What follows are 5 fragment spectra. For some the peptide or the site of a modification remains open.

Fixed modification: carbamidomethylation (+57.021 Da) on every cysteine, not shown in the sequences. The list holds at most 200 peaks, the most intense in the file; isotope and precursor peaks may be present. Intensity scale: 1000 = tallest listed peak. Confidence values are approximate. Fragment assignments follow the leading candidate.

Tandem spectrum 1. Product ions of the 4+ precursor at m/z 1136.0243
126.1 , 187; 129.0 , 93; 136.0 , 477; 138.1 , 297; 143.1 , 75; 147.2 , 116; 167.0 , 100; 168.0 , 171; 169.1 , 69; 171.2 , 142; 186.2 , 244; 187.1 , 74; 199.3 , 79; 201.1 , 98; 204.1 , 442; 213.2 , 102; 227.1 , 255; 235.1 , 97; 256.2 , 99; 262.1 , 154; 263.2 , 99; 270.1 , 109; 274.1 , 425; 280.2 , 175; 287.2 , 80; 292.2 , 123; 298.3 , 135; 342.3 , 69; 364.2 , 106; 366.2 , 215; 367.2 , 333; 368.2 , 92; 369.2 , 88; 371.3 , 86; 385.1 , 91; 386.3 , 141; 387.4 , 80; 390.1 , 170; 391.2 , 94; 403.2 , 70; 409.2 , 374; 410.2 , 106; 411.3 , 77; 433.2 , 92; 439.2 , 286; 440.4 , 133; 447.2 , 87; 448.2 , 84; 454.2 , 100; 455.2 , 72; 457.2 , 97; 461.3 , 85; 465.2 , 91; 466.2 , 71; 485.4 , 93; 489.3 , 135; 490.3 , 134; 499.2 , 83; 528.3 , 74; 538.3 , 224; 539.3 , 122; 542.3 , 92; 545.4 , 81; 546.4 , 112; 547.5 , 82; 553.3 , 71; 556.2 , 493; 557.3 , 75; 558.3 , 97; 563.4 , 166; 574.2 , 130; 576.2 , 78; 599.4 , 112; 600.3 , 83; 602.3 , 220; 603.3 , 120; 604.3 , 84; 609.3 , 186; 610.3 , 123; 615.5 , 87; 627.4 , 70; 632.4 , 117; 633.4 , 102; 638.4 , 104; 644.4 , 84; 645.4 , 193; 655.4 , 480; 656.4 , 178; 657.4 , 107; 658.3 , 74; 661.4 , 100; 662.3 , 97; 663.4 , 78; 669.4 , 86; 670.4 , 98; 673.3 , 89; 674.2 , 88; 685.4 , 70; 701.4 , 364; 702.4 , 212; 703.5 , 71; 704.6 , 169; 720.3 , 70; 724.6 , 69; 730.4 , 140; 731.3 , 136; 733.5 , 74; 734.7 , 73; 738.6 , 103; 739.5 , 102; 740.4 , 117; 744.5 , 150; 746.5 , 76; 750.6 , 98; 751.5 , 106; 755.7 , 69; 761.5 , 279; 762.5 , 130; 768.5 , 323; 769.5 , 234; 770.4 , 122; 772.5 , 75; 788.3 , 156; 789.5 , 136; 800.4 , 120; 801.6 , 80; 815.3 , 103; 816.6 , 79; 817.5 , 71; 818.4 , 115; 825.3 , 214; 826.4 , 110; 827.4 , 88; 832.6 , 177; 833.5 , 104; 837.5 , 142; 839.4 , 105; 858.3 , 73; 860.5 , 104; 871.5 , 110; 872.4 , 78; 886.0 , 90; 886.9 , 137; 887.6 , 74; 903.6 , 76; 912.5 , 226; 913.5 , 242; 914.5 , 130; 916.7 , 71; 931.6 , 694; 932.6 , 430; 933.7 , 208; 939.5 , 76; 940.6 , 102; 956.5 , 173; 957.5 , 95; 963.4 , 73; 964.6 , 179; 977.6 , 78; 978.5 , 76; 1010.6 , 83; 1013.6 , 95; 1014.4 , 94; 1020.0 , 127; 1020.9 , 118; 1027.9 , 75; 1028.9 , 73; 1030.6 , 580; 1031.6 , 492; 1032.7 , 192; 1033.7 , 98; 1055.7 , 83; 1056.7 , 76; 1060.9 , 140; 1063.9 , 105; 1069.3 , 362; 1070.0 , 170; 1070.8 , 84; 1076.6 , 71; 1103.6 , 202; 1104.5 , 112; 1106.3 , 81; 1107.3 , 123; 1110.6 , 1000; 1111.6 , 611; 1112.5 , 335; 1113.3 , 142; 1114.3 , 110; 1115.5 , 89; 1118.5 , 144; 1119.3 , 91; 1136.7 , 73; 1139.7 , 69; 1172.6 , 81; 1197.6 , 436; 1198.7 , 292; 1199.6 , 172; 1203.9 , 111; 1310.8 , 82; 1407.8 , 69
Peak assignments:
147.2 → y1+
409.2 → y3+
538.3 → y4+
609.3 → y5+
825.3 → y7+
912.5 → y8+
1110.6 → y10+
1197.6 → y11+
1407.8 → y13+
171.2 → b2+
371.3 → b4+
655.4 → b7+
768.5 → b8+
931.6 → b9+
1030.6 → b10+
720.3 → y6-H2O+
638.4 → b7-NH3+
751.5 → b8-NH3+
913.5 → b9-H2O+
143.1 → a2+
627.4 → a7+
903.6 → a9+
556.2 → b6+ or y10++
1013.6 → y9+ or b10-NH3+
1069.3 → y20-H3PO4++ or y19++
136.0 → imm Y
410.2 → y3+ 13C
656.4 → b7+ 13C
826.4 → y7+ 13C
932.6 → b9+ 13C
1198.7 → y11+ 13C
Likeliest peptide: AVVTGQVLYVPDPEYVSSVESSPSLS(ph)PVS(ph)PLSPTSSEAEFDK
Chance of being right: 30%
Next best: AVVTGQVLYVPDPEYVSSVESS(ph)PSLSPVS(ph)PLSPTSSEAEFDK (25%); AVVTGQVLYVPDPEYVSSVESSPS(ph)LSPVS(ph)PLSPTSSEAEFDK (10%); AVVTGQVLYVPDPEYVSSVESS(ph)PSLS(ph)PVSPLSPTSSEAEFDK (5%)
Localization is not certain.

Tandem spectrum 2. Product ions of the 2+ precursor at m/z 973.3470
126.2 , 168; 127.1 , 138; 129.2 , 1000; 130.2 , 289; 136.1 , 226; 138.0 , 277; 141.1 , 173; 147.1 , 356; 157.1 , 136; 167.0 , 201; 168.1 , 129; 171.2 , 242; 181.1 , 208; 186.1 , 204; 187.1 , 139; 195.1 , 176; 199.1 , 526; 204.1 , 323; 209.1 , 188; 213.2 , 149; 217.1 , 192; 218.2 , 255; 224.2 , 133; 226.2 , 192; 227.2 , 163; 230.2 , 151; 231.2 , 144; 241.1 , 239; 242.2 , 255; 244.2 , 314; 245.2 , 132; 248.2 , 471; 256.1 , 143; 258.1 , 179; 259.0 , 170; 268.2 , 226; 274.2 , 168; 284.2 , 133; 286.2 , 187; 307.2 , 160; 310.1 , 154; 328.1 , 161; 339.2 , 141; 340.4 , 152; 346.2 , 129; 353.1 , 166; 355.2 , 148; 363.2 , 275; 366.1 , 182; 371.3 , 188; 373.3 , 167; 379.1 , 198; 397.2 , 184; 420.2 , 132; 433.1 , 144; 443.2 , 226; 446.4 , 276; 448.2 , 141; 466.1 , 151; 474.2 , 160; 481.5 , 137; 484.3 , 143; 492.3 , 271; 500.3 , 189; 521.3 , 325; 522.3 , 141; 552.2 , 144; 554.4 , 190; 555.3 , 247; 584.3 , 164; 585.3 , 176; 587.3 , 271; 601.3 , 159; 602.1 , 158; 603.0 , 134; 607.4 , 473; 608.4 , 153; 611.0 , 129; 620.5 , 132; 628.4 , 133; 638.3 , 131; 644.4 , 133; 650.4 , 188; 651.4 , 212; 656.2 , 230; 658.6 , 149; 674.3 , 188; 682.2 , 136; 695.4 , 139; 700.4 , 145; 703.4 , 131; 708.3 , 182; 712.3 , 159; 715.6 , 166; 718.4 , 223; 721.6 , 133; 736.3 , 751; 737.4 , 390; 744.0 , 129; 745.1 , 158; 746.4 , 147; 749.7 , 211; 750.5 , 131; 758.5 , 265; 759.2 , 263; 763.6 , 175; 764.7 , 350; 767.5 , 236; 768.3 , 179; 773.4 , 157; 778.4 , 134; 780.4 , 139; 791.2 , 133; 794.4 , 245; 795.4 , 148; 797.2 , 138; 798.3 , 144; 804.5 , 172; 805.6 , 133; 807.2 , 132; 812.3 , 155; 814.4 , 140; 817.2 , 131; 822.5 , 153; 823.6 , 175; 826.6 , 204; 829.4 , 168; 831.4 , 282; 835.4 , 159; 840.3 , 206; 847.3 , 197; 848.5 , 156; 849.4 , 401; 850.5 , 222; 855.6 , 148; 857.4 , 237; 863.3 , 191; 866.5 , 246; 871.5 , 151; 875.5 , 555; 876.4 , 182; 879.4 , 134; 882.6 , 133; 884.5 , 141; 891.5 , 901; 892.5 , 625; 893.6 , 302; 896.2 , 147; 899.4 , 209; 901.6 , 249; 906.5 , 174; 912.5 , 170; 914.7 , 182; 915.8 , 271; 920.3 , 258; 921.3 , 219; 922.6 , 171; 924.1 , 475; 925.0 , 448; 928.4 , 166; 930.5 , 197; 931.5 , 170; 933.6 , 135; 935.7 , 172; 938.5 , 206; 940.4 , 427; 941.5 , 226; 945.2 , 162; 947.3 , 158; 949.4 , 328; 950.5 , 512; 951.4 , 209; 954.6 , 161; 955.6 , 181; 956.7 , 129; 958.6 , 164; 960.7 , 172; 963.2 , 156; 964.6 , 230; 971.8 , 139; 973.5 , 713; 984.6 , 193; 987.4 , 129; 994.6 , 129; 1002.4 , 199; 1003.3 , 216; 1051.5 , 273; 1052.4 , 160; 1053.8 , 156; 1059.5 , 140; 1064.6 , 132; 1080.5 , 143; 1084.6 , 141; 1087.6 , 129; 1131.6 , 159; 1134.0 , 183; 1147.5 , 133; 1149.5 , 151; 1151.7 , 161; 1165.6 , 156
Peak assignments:
147.1 → y1+
248.2 → y2+
363.2 → y3+
492.3 → y4+
607.4 → y5+
736.3 → y6+
849.4 → y7+
950.5 → y8+
1051.5 → y9+
1165.6 → y10+
217.1 → b2+
129.2 → y1-H2O+
199.1 → b2-H2O+
286.2 → b3-H3PO4+
366.1 → b3-H2O+
924.1 → parent-H3PO4++
608.4 → y5+ 13C
737.4 → y6+ 13C
850.5 → y7+ 13C
951.4 → y8+ 13C
1052.4 → y9+ 13C
Likeliest peptide: ESS(ph)ES(ph)TNTTIEDEDTK
Chance of being right: 30%
Next best: ESSES(ph)T(ph)NTTIEDEDTK (25%); ESS(ph)EST(ph)NTTIEDEDTK (20%); ES(ph)SES(ph)TNTTIEDEDTK (10%)
Localization is not certain.

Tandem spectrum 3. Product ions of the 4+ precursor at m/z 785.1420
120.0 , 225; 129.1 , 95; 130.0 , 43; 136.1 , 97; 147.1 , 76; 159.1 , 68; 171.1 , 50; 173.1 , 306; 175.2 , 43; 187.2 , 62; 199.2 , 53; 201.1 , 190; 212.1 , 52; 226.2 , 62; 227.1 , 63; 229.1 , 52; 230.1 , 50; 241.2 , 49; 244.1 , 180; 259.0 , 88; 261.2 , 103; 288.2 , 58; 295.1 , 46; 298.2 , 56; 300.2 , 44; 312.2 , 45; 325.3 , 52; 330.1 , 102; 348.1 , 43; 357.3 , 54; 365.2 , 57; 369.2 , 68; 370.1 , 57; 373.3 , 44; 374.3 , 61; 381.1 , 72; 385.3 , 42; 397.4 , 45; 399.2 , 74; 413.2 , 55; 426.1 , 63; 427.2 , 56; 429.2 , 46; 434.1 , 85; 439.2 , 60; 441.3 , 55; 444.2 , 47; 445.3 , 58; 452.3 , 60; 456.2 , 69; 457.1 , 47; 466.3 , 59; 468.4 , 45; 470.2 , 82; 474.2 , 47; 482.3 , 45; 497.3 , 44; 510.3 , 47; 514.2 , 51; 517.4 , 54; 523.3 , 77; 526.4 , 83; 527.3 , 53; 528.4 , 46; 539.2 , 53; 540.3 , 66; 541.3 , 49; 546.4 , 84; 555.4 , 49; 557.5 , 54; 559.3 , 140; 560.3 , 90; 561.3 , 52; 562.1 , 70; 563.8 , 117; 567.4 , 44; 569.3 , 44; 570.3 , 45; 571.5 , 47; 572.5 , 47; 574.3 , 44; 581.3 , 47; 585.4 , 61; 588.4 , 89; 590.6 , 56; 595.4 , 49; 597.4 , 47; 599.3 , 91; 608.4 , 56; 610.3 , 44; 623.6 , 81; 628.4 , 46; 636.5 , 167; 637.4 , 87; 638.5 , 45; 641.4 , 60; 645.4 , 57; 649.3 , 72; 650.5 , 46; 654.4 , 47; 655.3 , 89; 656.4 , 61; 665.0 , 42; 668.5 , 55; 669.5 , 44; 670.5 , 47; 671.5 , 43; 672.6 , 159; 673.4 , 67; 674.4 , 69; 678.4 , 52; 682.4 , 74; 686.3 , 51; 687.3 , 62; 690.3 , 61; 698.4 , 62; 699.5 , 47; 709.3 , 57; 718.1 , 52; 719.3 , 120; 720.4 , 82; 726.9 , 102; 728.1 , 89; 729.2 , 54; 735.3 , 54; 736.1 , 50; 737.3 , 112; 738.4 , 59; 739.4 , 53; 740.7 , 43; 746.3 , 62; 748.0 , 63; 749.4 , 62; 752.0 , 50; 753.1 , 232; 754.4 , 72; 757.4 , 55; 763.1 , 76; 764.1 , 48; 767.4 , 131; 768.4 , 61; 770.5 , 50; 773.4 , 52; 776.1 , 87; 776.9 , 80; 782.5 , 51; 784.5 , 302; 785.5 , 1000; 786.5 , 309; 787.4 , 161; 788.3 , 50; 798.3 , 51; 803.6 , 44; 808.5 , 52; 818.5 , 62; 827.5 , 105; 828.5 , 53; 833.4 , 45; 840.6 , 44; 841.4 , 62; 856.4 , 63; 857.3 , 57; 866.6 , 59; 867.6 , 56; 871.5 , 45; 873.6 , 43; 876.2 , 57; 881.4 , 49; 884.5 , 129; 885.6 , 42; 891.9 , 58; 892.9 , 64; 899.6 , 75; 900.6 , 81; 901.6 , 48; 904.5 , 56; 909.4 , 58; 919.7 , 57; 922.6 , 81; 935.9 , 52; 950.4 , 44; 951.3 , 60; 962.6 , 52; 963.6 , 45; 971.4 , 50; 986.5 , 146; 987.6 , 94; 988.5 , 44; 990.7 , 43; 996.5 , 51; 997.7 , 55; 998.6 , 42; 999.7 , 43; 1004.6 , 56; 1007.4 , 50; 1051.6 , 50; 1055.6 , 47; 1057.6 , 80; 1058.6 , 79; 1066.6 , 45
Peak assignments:
147.1 → y1+
261.2 → y2+
374.3 → y3+
445.3 → y4+
559.3 → y5+
672.6 → y6+
899.6 → y8+
986.5 → y9+
1057.6 → y10+
201.1 → b2+
298.2 → b3+
466.3 → b5+
129.1 → y1-H2O+
1066.6 → b11-H2O+
173.1 → a2+
120.0 → imm F
987.6 → y9+ 13C
Likeliest peptide: TVPPAVTGITFLSGGQS(ph)EEEASINLNAINK
Chance of being right: 30%
Next best: TVPPAVTGITFLS(ph)GGQSEEEASINLNAINK (25%); TVPPAVT(ph)GITFLSGGQSEEEASINLNAINK (20%); TVPPAVTGIT(ph)FLSGGQSEEEASINLNAINK (10%)
Localization is not certain.

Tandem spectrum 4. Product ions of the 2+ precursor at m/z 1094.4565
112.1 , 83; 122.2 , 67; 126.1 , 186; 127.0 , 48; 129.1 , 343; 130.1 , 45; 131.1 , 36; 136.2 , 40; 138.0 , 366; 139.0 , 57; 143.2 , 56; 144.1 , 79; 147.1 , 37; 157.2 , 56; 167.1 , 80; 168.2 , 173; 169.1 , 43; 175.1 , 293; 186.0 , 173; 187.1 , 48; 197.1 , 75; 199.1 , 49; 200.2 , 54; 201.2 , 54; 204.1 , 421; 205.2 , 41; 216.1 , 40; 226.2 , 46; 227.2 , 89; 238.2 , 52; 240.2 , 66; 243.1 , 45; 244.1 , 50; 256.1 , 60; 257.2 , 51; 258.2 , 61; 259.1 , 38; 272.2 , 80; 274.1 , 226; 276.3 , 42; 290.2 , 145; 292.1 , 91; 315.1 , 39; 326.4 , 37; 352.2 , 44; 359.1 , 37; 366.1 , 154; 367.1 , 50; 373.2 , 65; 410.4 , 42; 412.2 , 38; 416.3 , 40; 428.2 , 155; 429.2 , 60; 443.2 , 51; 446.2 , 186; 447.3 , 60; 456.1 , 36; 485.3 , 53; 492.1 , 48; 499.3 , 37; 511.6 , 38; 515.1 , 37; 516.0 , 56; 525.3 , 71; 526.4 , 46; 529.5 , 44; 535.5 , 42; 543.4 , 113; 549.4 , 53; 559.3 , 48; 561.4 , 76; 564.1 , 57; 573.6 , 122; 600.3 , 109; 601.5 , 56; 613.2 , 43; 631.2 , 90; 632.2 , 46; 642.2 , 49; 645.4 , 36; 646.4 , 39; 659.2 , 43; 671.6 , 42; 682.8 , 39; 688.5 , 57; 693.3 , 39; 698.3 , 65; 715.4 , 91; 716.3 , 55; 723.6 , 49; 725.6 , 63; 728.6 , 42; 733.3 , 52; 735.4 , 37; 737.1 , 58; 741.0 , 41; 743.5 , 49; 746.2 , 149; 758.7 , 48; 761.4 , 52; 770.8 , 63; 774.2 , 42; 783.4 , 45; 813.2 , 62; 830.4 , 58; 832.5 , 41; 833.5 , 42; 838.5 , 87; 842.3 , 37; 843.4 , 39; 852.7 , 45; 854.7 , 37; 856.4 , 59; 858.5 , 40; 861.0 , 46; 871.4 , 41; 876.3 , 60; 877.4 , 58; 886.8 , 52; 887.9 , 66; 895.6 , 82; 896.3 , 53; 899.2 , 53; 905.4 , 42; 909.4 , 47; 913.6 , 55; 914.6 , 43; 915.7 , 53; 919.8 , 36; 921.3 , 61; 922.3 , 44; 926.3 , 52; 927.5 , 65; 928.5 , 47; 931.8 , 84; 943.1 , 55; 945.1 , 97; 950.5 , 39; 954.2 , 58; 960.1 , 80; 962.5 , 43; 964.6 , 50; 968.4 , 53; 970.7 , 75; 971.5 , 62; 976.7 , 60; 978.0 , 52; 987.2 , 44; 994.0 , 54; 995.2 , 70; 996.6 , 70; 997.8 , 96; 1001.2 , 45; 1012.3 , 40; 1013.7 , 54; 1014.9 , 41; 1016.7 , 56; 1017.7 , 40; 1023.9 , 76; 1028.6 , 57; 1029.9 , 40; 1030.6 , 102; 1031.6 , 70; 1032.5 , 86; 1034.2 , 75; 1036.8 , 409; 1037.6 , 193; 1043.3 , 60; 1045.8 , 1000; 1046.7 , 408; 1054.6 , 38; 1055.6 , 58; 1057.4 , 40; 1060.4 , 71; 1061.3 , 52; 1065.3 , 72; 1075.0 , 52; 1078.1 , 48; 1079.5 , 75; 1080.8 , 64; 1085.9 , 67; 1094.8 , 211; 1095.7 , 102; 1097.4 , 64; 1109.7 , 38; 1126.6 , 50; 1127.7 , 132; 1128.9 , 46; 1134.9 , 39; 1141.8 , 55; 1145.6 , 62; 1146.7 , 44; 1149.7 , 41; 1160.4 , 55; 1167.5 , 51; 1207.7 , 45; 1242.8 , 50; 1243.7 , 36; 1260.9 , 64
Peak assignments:
175.1 → y1+
290.2 → y2+
446.2 → y3+
761.4 → y6+
1030.6 → y9+
1145.6 → y10+
573.6 → y10++
631.2 → y11++
746.2 → y13++
698.3 → b6+
1043.3 → b9+
428.2 → y3-H2O+
543.4 → y4-H2O+
895.6 → y16-H2O++
485.3 → b5-H3PO4+
600.3 → b6-H3PO4+
715.4 → b7-H3PO4+
830.4 → b8-H3PO4+
1060.4 → b10-H3PO4+
1045.8 → parent-H3PO4++
447.3 → y3+ 13C
601.5 → b6-H3PO4+ 13C
716.3 → b7-H3PO4+ 13C
1031.6 → y9+ 13C
1061.3 → b10-H3PO4+ 13C
1146.7 → y10+ 13C
Likeliest peptide: T(ph)AKDSDDDDDVAVTVDRDR
Chance of being right: 55%
Next best: TAKDS(ph)DDDDDVAVTVDRDR (45%)
Localization is not certain.

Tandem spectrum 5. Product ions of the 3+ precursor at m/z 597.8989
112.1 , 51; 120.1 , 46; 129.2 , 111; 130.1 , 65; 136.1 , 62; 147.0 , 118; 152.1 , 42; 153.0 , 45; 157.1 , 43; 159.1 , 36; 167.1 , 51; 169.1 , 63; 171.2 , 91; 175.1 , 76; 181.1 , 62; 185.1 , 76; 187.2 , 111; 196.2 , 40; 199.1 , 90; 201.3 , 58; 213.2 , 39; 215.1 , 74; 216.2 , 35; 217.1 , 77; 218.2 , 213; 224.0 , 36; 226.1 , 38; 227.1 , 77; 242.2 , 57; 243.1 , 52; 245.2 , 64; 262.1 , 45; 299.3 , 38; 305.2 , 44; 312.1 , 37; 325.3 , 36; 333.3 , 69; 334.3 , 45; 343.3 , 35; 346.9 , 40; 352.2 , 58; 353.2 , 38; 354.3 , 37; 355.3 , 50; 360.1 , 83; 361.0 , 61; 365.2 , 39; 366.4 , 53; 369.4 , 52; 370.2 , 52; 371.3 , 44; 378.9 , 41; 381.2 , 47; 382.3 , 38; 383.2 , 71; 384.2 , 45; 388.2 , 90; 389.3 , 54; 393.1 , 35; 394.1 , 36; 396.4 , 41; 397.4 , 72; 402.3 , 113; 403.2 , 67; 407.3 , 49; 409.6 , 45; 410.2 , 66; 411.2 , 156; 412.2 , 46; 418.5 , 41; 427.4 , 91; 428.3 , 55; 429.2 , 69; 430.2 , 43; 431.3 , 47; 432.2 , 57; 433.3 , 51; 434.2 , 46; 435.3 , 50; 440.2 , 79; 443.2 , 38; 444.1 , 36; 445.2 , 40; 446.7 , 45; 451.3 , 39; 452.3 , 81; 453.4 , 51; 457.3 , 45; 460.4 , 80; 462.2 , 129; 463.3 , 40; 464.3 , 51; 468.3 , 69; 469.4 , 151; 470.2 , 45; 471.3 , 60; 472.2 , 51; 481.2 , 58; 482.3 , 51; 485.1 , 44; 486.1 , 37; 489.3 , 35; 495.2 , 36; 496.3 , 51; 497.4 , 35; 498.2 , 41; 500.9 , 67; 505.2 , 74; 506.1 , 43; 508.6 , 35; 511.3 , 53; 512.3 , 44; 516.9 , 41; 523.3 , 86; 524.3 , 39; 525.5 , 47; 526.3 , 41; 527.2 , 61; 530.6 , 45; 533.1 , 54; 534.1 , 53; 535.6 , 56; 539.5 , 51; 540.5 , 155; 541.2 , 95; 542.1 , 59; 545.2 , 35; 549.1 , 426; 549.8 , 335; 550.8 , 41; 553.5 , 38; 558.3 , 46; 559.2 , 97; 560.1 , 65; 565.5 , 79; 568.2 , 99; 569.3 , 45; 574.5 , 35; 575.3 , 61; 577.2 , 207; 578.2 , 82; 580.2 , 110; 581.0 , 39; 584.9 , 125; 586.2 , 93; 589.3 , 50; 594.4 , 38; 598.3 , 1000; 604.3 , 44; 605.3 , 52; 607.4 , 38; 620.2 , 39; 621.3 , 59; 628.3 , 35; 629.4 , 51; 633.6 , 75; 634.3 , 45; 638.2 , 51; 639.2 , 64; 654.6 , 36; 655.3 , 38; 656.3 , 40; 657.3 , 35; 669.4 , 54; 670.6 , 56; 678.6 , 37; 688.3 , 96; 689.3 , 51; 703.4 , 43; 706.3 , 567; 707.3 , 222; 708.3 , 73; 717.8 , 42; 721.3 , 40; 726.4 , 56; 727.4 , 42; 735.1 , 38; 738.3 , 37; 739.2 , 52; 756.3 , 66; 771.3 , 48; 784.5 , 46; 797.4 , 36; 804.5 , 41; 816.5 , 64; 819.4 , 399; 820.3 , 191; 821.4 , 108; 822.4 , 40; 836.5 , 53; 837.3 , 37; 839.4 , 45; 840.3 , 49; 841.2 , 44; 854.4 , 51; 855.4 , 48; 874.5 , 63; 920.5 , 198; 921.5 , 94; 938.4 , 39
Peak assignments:
147.0 → y1+
218.2 → y2+
333.3 → y3+
462.2 → y4+
577.2 → y5+
706.3 → y6+
819.4 → y7+
920.5 → y8+
511.3 → y9++
217.1 → b2+
586.2 → b5+
771.3 → b7+
688.3 → y6-H2O+
199.1 → b2-H2O+
639.2 → b6-H2O+
463.3 → y4+ 13C
578.2 → y5+ 13C
707.3 → y6+ 13C
820.3 → y7+ 13C
921.5 → y8+ 13C
Likeliest peptide: ESSDS(ph)ANTTIEDEDAK
Chance of being right: 55%
Next best: ESS(ph)DSANTTIEDEDAK (35%); ES(ph)SDSANTTIEDEDAK (5%)
Localization is not certain.

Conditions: The specimen is from Homo sapiens. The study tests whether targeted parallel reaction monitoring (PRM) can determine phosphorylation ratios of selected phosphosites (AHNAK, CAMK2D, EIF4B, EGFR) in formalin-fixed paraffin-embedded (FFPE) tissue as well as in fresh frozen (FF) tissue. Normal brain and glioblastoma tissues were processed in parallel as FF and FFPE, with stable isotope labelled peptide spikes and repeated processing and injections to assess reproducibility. Analysis was carried out on Orbitrap Fusion Lumos. Fragment m/z values are accurate only to about 0.5.